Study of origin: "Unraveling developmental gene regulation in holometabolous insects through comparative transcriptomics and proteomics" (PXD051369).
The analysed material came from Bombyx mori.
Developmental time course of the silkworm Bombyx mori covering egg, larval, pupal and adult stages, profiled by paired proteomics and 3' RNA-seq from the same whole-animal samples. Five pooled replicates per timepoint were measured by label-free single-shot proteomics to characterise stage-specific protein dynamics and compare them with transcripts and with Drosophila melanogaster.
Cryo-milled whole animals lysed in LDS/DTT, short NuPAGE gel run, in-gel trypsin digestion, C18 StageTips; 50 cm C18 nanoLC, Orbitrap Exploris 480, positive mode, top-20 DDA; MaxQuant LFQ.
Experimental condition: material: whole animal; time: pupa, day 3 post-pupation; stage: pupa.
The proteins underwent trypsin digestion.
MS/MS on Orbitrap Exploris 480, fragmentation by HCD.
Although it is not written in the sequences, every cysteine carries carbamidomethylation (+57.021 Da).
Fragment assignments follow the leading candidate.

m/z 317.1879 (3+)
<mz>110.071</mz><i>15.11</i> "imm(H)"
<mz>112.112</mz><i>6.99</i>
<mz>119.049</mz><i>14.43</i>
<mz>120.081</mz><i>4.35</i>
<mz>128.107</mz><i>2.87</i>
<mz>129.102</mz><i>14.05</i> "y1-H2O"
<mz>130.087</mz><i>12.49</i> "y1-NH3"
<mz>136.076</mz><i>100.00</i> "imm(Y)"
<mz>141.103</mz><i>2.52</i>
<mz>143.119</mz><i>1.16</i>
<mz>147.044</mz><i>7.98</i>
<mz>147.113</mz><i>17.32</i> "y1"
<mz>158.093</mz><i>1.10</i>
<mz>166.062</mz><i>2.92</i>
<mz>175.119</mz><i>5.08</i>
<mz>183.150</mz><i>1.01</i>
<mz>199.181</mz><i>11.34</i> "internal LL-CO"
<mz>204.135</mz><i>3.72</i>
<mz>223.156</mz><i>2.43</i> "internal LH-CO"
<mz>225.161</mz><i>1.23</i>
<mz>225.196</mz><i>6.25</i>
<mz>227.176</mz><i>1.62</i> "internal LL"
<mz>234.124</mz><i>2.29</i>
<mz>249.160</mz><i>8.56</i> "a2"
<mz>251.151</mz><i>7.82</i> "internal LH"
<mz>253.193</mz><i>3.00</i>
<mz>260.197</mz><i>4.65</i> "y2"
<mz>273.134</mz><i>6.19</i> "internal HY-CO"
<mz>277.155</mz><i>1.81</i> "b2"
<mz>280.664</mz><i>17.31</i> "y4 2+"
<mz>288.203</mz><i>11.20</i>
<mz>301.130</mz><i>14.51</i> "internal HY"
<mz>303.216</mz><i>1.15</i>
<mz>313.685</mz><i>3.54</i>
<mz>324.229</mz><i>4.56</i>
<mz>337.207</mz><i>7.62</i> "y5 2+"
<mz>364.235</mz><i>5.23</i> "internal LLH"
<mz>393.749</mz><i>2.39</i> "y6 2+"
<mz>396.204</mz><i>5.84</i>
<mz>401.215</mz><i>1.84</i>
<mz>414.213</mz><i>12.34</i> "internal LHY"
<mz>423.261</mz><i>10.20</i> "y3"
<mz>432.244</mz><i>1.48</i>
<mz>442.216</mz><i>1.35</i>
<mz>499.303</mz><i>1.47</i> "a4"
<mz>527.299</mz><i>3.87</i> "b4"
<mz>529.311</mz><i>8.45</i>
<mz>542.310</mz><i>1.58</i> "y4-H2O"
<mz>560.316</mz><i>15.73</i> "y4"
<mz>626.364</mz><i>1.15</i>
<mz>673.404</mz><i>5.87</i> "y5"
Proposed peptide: YLLHYLK 0.99
Molecular formula: C48H72N10O10 | Theoretical neutral mass: 948.5433 Da | Error: -1.5 ppm | Protein: Cyclin-Q (101735856, A0A8R1WER1) | Position in protein: 144-150 | Neutral mass: 948.542 Da | Order not shown by the fragments: none